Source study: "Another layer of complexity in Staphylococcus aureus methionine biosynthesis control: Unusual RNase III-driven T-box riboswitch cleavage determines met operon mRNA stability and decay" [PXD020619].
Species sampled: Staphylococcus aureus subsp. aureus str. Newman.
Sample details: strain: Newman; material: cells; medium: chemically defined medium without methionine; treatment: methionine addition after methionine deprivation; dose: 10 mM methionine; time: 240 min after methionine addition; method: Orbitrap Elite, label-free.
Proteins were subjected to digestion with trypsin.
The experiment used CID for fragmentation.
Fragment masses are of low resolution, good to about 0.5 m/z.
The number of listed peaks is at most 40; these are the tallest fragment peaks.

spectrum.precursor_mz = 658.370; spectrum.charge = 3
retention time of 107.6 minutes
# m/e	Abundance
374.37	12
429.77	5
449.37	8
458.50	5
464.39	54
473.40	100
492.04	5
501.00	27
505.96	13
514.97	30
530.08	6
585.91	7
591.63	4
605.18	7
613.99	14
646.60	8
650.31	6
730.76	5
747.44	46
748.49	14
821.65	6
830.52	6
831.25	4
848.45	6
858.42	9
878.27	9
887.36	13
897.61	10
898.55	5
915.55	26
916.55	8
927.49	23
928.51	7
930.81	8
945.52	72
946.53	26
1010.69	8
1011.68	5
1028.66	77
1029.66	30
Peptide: ISLSIK[Carbamidomethyl]DTLPTPFENIK (0.40); ISLSIKD[Carbamidomethyl]TLPTPFENIK (0.15); [Carbamidomethyl]-ISLSIKDTLPTPFENIK (0.15)
Same sequence; the site is what is uncertain.
Observed mass: 1972.088 Da
Annotation for the first candidate: y(5) = 650.31, y(6) = 747.44, y(7) = 848.45, y(8) = 945.52, y(8)^2+ = 473.40, y(9)^2+ = 530.08, y(15)^2+ = 887.36, y(16)^2+ = 930.81, b(8) = 915.55, b(8)^2+ = 458.50, b(9) = 1028.66, b(9)^2+ = 514.97, b(11)^2+ = 613.99, y(8)-H2O = 927.49, y(8)-H2O^2+ = 464.39, y(14)-H2O^2+ = 821.65, b(8)-H2O^2+ = 449.37, b(9)-H2O^2+ = 505.96, y(3) or y(6)^2+ = 374.37, y(6) 13C = 748.49, b(8) 13C = 916.55, y(8) 13C = 946.53, b(9) 13C = 1029.66